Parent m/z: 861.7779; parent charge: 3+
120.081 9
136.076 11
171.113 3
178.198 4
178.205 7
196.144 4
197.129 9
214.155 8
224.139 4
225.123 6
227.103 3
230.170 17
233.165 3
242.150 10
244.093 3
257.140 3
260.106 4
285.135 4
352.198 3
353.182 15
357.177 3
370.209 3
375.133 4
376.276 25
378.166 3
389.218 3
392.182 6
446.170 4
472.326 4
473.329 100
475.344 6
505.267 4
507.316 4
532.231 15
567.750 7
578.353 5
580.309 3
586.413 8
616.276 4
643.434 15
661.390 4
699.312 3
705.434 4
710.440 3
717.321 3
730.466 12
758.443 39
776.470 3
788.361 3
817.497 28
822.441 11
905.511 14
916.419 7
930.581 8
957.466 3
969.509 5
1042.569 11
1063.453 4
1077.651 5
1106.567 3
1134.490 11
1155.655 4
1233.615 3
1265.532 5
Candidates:
1. VAMQDATAQM(+15.99)AMLQFISSGLPK(+229.16)	0.99
Chemical formula: C109[13C]4H188N27[15N]O34S3 | Share of listed intensity explained: 56% | Bonds covered: 16 of 21 | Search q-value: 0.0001 | Taxon: Mus musculus | Observed mass: 2582.312 Da
Ions assigned: 120.081 F immonium | 171.113 b2 | 214.155 int. LQ-CO | 230.170 tag ion | 242.150 int. LQ | 244.093 int. QD | 260.106 int. MQ | 375.133 int. MQD | 376.276 y1 | 389.218 int. LQF | 446.170 int. AMQD | 473.329 y2 | 586.413 y3 | 616.276 b6 | 643.434 y4 | 699.312 b7-H2O | 717.321 b7 | 730.466 y5 | 788.361 b8 | 817.497 y6 | 916.419 b9 | 930.581 y7 | 1063.453 b10 | 1077.651 y8 | 1134.490 b11 | 1233.615 y21-H2O++ | 1265.532 b12

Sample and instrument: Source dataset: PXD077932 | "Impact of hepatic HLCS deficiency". The sample under study is from Mus musculus. The enzyme used for digestion was trypsin. Instrument: Orbitrap Fusion Lumos, HCD.